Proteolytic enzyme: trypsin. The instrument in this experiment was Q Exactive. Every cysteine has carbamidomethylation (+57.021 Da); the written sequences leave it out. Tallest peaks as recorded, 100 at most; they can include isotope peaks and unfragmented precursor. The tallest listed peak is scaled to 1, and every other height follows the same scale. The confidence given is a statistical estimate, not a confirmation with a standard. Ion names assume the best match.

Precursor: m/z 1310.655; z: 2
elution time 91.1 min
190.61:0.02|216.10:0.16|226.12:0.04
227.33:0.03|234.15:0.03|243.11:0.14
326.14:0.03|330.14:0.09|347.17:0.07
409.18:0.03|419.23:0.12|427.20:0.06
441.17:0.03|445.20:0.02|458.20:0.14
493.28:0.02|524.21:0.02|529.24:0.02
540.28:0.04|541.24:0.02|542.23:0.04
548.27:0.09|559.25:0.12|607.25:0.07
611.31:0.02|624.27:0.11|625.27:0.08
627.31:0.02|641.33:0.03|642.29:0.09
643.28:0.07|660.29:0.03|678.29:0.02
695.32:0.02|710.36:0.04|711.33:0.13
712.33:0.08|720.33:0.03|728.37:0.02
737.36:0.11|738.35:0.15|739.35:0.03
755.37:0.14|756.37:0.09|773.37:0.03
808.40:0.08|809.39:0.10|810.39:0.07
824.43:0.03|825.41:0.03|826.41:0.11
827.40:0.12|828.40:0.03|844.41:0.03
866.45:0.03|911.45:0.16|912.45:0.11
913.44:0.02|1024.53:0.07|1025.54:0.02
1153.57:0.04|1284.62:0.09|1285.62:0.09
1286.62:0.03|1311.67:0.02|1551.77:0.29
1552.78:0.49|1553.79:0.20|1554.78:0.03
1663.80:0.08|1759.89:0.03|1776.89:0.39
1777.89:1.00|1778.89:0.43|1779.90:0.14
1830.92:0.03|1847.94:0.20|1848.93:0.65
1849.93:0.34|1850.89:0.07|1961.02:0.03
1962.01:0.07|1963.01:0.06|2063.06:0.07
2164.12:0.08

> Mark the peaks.
234.15 y2 +SK, 419.23 y5 +GGA, 548.27 y6 +E, 711.33 y7 +Y, 824.43 y8 +L, 911.45 y9 +S, 1024.53 y10 +I, 1153.57 y11 +E, 1284.62 y12 +M, 1551.77 y15 +PGI, 1776.89 y17 +PQ, 1847.94 y18 +A, 1961.02 y19 +I, 216.10 b2 +SQ, 330.14 b3 +N, 458.20 b4 +Q, 559.25 b5 +T, 660.29 b6 +T, 773.37 b7 +I, 844.41 b8 +A, 1759.89 y17-NH3, 1830.92 y18-NH3, 441.17 b4-NH3, 541.24 b5-H2O, 542.23 b5-NH3, 642.29 b6-H2O, 643.28 b6-NH3, 755.37 b7-H2O, 826.41 b8-H2O, 827.40 b8-NH3, 226.12 PQ internal, 243.11 QN internal, 445.20 NQTT internal, 493.28 PQPGI internal, 641.33 PGIMEI internal, 712.33 y7 13C, 756.37 b7-H2O 13C, 828.40 b8-NH3 13C, 912.45 y9 13C, 1025.54 y10 13C, 1285.62 y12 13C, 1286.62 y12 13C2, 1552.78 y15 13C, 1553.79 y15 13C2, 1554.78 y15 13C3

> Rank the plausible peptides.
SQNQTTIAPQPGIMEISLYEGGASK (99%)

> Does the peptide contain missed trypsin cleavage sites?
No, none.

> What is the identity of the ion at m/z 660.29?
The signal at m/z 660.29 corresponds to b6, namely the first 6 residues (SQNQTT), charge 1+.